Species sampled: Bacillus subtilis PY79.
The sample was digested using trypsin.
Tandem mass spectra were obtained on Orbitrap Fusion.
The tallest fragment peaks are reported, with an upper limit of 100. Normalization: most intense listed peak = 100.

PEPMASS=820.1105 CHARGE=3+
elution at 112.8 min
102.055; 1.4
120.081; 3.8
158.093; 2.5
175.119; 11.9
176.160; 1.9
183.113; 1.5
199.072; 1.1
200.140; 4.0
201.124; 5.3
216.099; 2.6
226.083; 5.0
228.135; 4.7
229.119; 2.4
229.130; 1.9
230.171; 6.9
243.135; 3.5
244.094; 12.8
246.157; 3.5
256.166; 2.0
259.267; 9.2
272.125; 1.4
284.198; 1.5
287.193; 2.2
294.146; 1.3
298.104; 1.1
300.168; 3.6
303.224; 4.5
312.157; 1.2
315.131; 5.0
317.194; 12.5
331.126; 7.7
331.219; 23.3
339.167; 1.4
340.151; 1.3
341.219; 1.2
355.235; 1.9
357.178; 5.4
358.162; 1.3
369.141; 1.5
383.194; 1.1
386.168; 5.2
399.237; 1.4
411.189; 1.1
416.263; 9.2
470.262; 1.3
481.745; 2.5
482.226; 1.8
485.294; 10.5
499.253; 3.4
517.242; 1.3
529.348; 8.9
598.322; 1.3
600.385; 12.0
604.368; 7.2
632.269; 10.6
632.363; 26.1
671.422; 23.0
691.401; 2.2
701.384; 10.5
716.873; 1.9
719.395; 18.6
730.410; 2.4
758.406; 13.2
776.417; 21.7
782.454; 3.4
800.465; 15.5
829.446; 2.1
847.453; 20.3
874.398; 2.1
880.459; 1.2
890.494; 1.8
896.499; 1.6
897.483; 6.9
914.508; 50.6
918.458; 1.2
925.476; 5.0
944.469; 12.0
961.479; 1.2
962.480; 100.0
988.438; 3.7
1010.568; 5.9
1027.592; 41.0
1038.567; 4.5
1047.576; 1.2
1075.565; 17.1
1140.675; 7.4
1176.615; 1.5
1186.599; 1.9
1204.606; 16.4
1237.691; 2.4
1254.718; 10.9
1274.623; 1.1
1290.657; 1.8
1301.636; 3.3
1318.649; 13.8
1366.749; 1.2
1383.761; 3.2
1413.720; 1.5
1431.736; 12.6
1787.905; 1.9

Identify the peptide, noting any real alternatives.
  [TMT6plex]-TPGFSGADLENLLNEAALVAAR: 0.99

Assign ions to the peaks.
102.055 → immonium E
120.081 → immonium F
158.093 → y1-NH3
175.119 → y1
200.140 → int. NL-CO
201.124 → int. DL-CO
216.099 → int. SGA
226.083 → int. EN-H2O
228.135 → int. NL
229.119 → int. DL
229.130 → y2-NH3
230.171 → tag ion
243.135 → int. LE
244.094 → int. EN
246.157 → y2
256.166 → int. AAL
272.125 → int. EAA
284.198 → int. ALV
300.168 → y3-NH3
303.224 → a1
315.131 → int. NEA
317.194 → y3
331.126 → int. SGAD
331.219 → b1
339.167 → int. LEN-H2O
340.151 → int. DLE-H2O
341.219 → int. NLL
355.235 → int. AALV
357.178 → int. LEN
358.162 → int. DLE
386.168 → int. NEAA
399.237 → y4-NH3
416.263 → y4
470.262 → int. LENL
485.294 → b3
517.242 → int. PGFSGA
529.348 → y5
600.385 → y6
604.368 → a4
632.363 → b4
671.422 → y7
691.401 → a5
701.384 → b5-H2O
719.395 → b5
758.406 → b6-H2O
776.417 → b6
782.454 → y8-H2O
800.465 → y8
829.446 → b7-H2O
847.453 → b7
896.499 → y9-H2O
897.483 → y9-NH3
914.508 → y9
944.469 → b8-H2O
962.480 → b8
1010.568 → y10-NH3
1027.592 → y10
1047.576 → a9
1075.565 → b9
1140.675 → y11
1176.615 → a10
1186.599 → b10-H2O
1204.606 → b10
1237.691 → y12-NH3
1254.718 → y12
1290.657 → a11
1301.636 → b11-NH3
1318.649 → b11
1383.761 → y13
1413.720 → b12-H2O
1431.736 → b12
1787.905 → b15

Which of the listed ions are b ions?
b1, b3, b4, b5, b6, b7, b8, b9, b10, b11, b12 and b15.

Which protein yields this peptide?
ATP-dependent zinc metalloprotease FtsH (ftsH, P37476), residues 362 to 383.

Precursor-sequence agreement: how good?
We calculate m/z 820.1095, so the error is +1.2 ppm.